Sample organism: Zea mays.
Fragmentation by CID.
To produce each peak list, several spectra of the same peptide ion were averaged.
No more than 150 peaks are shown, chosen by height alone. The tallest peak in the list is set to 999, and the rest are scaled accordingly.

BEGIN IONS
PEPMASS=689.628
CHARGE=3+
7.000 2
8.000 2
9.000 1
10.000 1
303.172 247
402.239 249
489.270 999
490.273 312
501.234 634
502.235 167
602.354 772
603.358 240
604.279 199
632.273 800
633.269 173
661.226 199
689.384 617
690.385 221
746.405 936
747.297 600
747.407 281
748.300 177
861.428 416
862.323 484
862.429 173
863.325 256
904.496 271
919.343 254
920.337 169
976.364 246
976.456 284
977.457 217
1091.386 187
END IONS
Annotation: y2 = 303.172 | y3 = 402.239 | y4 = 489.270 | y4 isotope = 490.273 | b5 = 501.234 | b5 isotope = 502.235 | y5 = 602.354 | y5 isotope = 603.358 | a6 = 604.279 | b6 = 632.273 | b6 isotope = 633.269 | b13++ = 661.226 | y7 = 746.405 | b7 = 747.297 | y7 isotope = 747.407 | b7 isotope = 748.300 | y8 = 861.428 | b8 = 862.323 | y8 isotope = 862.429 | b8 isotope = 863.325 | b9 = 919.343 | b9 isotope = 920.337 | b10 = 976.364 | y9 = 976.456 | y9 isotope = 977.457 | b11 = 1091.386
Leading candidate: RGDTAMDDGGDDDGSLSVQR (0.99)
Modified residues: none | Calculated monoisotopic mass: 2065.8607 Da